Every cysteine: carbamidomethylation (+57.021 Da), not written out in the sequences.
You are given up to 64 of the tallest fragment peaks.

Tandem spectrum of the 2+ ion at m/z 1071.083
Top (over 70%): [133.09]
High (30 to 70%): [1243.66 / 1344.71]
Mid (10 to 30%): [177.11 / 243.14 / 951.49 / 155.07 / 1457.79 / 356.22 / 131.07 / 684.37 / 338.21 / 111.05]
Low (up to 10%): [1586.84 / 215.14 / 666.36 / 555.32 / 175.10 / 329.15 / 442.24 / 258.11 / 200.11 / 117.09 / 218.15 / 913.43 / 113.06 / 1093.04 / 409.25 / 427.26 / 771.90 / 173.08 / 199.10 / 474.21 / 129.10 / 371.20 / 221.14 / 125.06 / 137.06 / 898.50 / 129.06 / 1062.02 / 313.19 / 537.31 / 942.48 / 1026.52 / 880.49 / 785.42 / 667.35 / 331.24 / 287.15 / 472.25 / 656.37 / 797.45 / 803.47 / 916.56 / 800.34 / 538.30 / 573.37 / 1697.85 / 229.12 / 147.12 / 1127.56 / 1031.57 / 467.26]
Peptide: ELLAQELTPDDLTEELIAK (confidence 99%)
Mods: none
Calculated mass: 2140.1151 Da
Share of listed intensity explained: 54%
Bond coverage: 14 of 18
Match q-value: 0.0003
Assignments:
129.10: y1-H2O
147.12: y1
200.11: AQ internal
215.14: a2
218.15: y2
229.12: DL internal
243.14: b2
258.11: QE internal
313.19: LAQ internal
329.15: AQE internal
331.24: y3
338.21: b3-H2O
356.22: b3
371.20: QEL internal
409.25: b4-H2O
427.26: b4
442.24: LAQE internal
472.25: QELT internal
537.31: b5-H2O
538.30: b5-NH3
555.32: b5
573.37: y5
656.37: a6
666.36: b6-H2O
667.35: b6-NH3
684.37: b6
785.42: y14-NH3++
797.45: b7
803.47: y7
880.49: b8-H2O
898.50: b8
916.56: y8
1031.57: y9
1243.66: y11
1344.71: y12
1457.79: y13
1586.84: y14
1697.85: y15-NH3

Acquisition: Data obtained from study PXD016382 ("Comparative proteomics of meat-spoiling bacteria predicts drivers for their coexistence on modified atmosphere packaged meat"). The sample: material: bacterial cells; medium: meat simulation medium; time: exponential growth phase. enzyme=trypsin. How were the spectra acquired? On Q Exactive HF-X, using HCD.